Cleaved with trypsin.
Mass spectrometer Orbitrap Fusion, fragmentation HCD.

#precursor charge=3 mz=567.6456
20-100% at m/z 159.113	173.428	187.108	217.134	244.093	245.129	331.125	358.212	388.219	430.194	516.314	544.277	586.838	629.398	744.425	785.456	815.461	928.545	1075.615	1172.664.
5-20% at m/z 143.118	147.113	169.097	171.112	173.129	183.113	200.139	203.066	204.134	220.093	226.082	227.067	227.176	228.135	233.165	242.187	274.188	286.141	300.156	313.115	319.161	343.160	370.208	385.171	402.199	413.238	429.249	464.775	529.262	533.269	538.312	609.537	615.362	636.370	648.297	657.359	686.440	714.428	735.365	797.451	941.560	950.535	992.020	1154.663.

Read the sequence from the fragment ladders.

The precursor is at m/z 567.6456, its charge is 3+, and its neutral mass is 1699.915 Da.

y series from the C-terminal end, starting value H2O + H+ (19.018):
y1 147.113: +128.095 = K
y2 204.134: +57.021 = G
y4 388.219: +184.085 = a gap that fits P + S (order open)
y5 516.314: +128.095 = K
y6 629.398: +113.084 = L/I
y7 744.425: +115.027 = D
y8 815.461: +71.036 = A
y9 928.545: +113.084 = L/I
y10 1075.615: +147.070 = F
y11 1172.664: +97.049 = P
MH+ exceeds the last y ion by 528.26, corresponding to an open gap

b-ion series, N-terminus onward, starting at 1.007 (a proton):
b2 187.108: +186.101 = a gap that fits S + V (order open)
b4 430.194: +243.086 = a gap that fits D + Q, or E + N, or G + W (order open)
b5 529.262: +99.068 = V

Reading, N- to C-terminus: {186.101}{243.086}VPFLADLK{184.085}GK (unresolved stretches are given as masses). Any L could be I.

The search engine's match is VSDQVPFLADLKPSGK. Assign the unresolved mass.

186.101 Da is VS, whose residues add up to 186.100.
243.086 Da is DQ, whose residues add up to 243.086.
184.085 Da is PS, whose residues add up to 184.085.
The whole peptide comes to 1699.914 Da, against 1699.915 measured.

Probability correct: 99%
Fragment matches: y11+ = 1172.664 | y4+ = 388.219 | y11++ = 586.838 | int DQ = 244.093 | int PF-CO = 217.134 | y8+ = 815.461 | int SDQ = 331.125 | int PF = 245.129 | y9+ = 928.545 | b2+ = 187.108 | int PFLAD = 544.277 | a2+ = 159.113 | y7+ = 744.425 | b4+ = 430.194 | y6+ = 629.398 | int PFL = 358.212 | y10+ = 1075.615 | y5+ = 516.314 | int LAD = 300.156 | int SD = 203.066 | y10++ = 538.312 | y12++ = 636.370 | int QV-CO = 200.139 | b12++ = 657.359 | y2+ = 204.134 | int SDQ-H2O = 313.115 | int DQV = 343.160 | a4+ = 402.199 | y9++ = 464.775 | y4-H2O+ = 370.208 | int LADL = 413.238 | y1+ = 147.113 | y8-H2O+ = 797.451 | int PFLA = 429.249 | int QV = 228.135 | y11-H2O+ = 1154.663 | b2-H2O+ = 169.097 | int LK = 242.187 | b5+ = 529.262